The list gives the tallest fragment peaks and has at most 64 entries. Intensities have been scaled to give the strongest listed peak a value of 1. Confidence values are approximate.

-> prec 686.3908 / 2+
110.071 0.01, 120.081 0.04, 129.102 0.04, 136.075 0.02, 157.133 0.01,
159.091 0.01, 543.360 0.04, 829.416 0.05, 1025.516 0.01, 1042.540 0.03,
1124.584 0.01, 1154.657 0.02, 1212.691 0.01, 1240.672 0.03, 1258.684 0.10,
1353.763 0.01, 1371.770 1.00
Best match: [Acetyl]-ASPLRFDGRVVL (90%)
Chemical formula: C62H102N18O17; Monoisotopic mass: 1370.7670 Da; Precursor error: +0.0 ppm; Measured neutral mass: 1370.767 Da; Order not shown by the fragments: A1-D7, G8-R9
Assignments:
mz,ion
1371.770,p
829.416,b7
120.081,immonium F
543.360,y5
1042.540,b9
1240.672,b11
1154.657,y10-NH3
1124.584,b10-NH3
1025.516,b9-NH3
1212.691,a11

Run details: Sample species: Mus musculus. The sample: extract: 80% acetonitrile supernatant, HLB solid phase extraction, reduced and alkylated peptides. These are peptides measured without any protease digest. The experiment used Q Exactive as its mass spectrometer.